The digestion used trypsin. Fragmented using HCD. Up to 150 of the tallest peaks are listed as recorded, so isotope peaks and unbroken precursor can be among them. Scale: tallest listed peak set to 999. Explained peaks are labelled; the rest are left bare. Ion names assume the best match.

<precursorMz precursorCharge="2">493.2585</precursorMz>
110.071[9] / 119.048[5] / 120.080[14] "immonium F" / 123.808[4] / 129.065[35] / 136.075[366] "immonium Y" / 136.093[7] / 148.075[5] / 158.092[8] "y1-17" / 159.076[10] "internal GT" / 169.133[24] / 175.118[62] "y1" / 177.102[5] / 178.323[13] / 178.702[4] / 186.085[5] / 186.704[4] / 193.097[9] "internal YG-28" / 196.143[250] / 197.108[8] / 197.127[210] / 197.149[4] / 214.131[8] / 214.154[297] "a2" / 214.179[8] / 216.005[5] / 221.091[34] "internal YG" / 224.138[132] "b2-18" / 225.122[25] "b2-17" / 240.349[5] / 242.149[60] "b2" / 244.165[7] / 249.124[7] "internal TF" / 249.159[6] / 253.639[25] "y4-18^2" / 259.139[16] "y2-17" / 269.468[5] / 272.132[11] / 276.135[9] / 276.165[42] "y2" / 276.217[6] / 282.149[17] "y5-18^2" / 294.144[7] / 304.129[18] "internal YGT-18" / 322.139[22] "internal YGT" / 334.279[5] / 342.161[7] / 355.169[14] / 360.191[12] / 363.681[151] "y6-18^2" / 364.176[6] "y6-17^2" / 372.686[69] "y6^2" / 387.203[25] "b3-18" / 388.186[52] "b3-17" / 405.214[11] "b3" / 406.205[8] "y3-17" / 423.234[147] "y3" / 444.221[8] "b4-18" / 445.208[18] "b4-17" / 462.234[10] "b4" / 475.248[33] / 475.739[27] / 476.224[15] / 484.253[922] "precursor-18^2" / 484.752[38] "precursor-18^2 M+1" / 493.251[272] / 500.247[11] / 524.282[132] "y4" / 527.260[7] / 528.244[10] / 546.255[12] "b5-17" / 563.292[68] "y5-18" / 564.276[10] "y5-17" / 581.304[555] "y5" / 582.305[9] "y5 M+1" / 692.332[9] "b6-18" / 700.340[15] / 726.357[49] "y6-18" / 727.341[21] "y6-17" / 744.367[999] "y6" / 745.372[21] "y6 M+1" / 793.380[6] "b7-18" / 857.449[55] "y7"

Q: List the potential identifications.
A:
- QIYGTFTR (0.99)

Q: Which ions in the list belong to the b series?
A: b2, b3 and b4.

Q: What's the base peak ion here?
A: m/z: 744.367 | Ion: y6 | Description: the last 6 residues (YGTFTR), charge 1+

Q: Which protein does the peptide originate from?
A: Dynein heavy chain, cytoplasmic (Rt10032_c07g3378, A0A511KG57, Rhodotorula toruloides), residues 2770 to 2777; it is shared, with other genes numbering 2.